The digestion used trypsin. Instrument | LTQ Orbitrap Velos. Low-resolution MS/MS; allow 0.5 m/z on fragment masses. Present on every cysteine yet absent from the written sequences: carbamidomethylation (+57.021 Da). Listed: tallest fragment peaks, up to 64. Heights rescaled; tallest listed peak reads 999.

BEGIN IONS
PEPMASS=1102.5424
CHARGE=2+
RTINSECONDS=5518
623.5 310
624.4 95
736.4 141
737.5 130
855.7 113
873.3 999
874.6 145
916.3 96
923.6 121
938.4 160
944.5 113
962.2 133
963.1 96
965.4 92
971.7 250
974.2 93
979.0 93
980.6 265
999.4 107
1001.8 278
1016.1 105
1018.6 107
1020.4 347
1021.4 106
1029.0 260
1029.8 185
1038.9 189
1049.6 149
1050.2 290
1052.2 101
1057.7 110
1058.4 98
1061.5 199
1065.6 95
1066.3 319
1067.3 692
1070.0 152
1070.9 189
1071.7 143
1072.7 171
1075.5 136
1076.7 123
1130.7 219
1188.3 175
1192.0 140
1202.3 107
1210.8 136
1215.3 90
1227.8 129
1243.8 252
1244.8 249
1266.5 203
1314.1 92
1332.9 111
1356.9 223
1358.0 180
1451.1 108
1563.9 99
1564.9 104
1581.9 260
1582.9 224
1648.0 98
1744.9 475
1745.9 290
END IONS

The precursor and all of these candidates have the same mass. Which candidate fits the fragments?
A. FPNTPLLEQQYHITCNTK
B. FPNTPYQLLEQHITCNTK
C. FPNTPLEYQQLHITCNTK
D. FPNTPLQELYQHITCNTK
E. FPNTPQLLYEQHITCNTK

Candidate B. For the b and y ions, the match counts are 11 for A, 15 for B, 12 for C, 12 for D and 13 for E.

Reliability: 0.99
Assignments: 623.5 (y5), 736.4 (y6), 1130.7 (y9), 1243.8 (y10), 1356.9 (y11), 1648.0 (y13), 1744.9 (y14), 873.3 (y14++), 923.6 (y15++), 980.6 (y16++), 1581.9 (b13), 1020.4 (y17-H2O++), 944.5 (b8-NH3), 1057.7 (b9-NH3), 1563.9 (b13-H2O), 1564.9 (b13-NH3), 624.4 (y5 isotope), 1244.8 (y10 isotope), 1358.0 (y11 isotope), 1582.9 (b13 isotope), 1745.9 (y14 isotope)